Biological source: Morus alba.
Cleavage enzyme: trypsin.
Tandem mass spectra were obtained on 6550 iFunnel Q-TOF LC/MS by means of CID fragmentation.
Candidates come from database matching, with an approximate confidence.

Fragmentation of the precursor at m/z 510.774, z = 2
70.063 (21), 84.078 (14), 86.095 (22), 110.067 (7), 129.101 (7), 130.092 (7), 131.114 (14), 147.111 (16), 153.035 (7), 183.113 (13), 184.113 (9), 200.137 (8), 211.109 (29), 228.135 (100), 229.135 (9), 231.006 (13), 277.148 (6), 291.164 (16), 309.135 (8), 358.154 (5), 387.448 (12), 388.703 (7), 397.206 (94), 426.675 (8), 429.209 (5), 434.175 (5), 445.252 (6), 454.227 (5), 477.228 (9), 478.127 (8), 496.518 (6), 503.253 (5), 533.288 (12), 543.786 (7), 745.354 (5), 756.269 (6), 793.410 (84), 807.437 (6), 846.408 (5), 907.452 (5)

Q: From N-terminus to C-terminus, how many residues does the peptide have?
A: 9 residues in total.

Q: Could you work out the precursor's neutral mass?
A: 1019.533 Da, the result of (m/z minus 1.00728) times 2.

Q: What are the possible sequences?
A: LNPYLESGK [secure]

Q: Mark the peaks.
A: 147.11 is y1 | 291.16 is y3 | 533.29 is y5 | 793.41 is y7 | 397.21 is y7++ | 907.45 is y8 | 454.23 is y8++ | 228.14 is b2 | 129.10 is y1-H2O | 211.11 is b2-NH3 | 200.14 is a2 | 70.06 is imm(P) | 86.10 is imm(L/I)